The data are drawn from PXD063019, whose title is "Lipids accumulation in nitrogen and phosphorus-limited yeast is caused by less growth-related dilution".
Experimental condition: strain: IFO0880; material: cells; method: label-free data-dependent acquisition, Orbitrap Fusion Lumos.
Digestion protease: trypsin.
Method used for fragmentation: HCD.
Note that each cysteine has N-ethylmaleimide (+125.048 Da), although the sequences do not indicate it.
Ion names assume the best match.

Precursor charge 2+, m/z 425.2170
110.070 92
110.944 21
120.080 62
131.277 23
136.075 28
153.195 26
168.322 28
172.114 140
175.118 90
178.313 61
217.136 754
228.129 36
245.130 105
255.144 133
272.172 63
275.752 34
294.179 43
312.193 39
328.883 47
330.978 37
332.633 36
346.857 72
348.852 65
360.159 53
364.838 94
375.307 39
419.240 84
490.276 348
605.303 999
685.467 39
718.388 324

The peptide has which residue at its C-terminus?
Arginine, symbol R.

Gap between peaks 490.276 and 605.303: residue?
Observed 115.027, residue mass 115.027, matched to aspartate (D).

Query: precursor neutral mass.
Take the m/z, subtract 1.00728, multiply what remains by 2, and you get 848.419 Da.

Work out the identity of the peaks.
y1 = 175.118 | y2 = 272.172 | y3 = 419.240 | y4 = 490.276 | y5 = 605.303 | y6 = 718.388 | b2 = 245.130 | b3 = 360.159 | y2-NH3 = 255.144 | a2 = 217.136 | Imm-F = 120.080

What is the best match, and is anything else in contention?
MLDAFPR (confidence 0.99)